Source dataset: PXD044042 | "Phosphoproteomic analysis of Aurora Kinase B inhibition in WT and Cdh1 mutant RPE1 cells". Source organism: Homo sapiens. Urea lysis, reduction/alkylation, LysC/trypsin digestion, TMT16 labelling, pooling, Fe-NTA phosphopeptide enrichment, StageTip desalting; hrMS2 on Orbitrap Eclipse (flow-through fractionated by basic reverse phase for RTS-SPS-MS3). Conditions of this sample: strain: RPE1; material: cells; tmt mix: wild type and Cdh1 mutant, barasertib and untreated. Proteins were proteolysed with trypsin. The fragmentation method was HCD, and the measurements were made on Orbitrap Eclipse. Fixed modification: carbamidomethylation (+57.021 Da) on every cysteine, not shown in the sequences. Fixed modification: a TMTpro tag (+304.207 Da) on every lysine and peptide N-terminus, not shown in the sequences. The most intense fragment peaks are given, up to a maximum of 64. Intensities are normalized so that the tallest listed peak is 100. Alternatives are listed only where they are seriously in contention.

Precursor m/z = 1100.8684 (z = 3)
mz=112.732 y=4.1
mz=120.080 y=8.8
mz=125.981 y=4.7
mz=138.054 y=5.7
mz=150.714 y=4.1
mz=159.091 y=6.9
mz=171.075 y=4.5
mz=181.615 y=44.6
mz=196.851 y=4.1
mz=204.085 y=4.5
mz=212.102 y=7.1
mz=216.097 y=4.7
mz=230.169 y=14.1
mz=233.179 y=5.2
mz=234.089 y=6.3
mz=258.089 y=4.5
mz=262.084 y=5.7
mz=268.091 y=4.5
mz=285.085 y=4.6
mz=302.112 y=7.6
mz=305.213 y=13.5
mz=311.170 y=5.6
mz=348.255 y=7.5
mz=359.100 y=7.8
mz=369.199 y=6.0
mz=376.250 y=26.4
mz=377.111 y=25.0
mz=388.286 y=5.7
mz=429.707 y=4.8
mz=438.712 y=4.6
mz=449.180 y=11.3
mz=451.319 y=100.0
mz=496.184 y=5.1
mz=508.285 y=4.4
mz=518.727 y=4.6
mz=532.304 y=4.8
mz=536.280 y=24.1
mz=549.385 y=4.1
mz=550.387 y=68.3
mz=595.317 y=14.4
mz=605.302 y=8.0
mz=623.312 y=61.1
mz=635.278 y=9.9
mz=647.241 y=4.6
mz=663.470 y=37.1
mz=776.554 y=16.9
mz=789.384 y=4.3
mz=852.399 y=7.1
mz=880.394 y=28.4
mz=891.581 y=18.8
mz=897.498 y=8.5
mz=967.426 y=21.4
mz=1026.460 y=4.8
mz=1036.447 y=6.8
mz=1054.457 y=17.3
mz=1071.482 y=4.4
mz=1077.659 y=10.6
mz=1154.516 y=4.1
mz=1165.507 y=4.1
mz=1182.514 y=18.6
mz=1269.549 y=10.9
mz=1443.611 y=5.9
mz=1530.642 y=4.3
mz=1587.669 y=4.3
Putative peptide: ACSPCSSQSSSSGICTDFWDLLVK (prob. 99%)
Modifications: only the fixed ones; Molecular formula: C128[13C]14H224N32[15N]4O47S3; Matched intensity: 77%; Bonds covered: 17 of 23; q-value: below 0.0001; Protein's organism: Homo sapiens; Stretches of unproven order: P4-C5, I14-F18
Labelled peaks:
mz=112.732 y=4.1 assignment=?
mz=120.080 y=8.8 assignment=immonium F
mz=125.981 y=4.7 assignment=?
mz=138.054 y=5.7 assignment=?
mz=150.714 y=4.1 assignment=?
mz=159.091 y=6.9 assignment=immonium W
mz=171.075 y=4.5 assignment=?
mz=181.615 y=44.6 assignment=?
mz=196.851 y=4.1 assignment=?
mz=204.085 y=4.5 assignment=?
mz=212.102 y=7.1 assignment=?
mz=216.097 y=4.7 assignment=int SQ
mz=230.169 y=14.1 assignment=?
mz=233.179 y=5.2 assignment=?
mz=234.089 y=6.3 assignment=int CT-28
mz=258.089 y=4.5 assignment=int PC
mz=262.084 y=5.7 assignment=int CT
mz=268.091 y=4.5 assignment=?
mz=285.085 y=4.6 assignment=?
mz=302.112 y=7.6 assignment=int WD
mz=305.213 y=13.5 assignment=whole tag
mz=311.170 y=5.6 assignment=?
mz=348.255 y=7.5 assignment=a1
mz=359.100 y=7.8 assignment=int CTD-18
mz=369.199 y=6.0 assignment=?
mz=376.250 y=26.4 assignment=b1
mz=377.111 y=25.0 assignment=int CTD
mz=388.286 y=5.7 assignment=?
mz=429.707 y=4.8 assignment=?
mz=438.712 y=4.6 assignment=?
mz=449.180 y=11.3 assignment=int DFW
mz=451.319 y=100.0 assignment=y1
mz=496.184 y=5.1 assignment=?
mz=508.285 y=4.4 assignment=a2
mz=518.727 y=4.6 assignment=?
mz=532.304 y=4.8 assignment=?
mz=536.280 y=24.1 assignment=b2
mz=549.385 y=4.1 assignment=?
mz=550.387 y=68.3 assignment=y2
mz=595.317 y=14.4 assignment=a3
mz=605.302 y=8.0 assignment=b3-18
mz=623.312 y=61.1 assignment=b3
mz=635.278 y=9.9 assignment=?
mz=647.241 y=4.6 assignment=int PCSSQS
mz=663.470 y=37.1 assignment=y3
mz=776.554 y=16.9 assignment=y4
mz=789.384 y=4.3 assignment=?
mz=852.399 y=7.1 assignment=a5
mz=880.394 y=28.4 assignment=b5
mz=891.581 y=18.8 assignment=y5
mz=897.498 y=8.5 assignment=?
mz=967.426 y=21.4 assignment=b6
mz=1026.460 y=4.8 assignment=a7
mz=1036.447 y=6.8 assignment=b7-18
mz=1054.457 y=17.3 assignment=b7
mz=1071.482 y=4.4 assignment=?
mz=1077.659 y=10.6 assignment=y6
mz=1154.516 y=4.1 assignment=a8
mz=1165.507 y=4.1 assignment=?
mz=1182.514 y=18.6 assignment=b8
mz=1269.549 y=10.9 assignment=b9
mz=1443.611 y=5.9 assignment=b11
mz=1530.642 y=4.3 assignment=b12
mz=1587.669 y=4.3 assignment=b13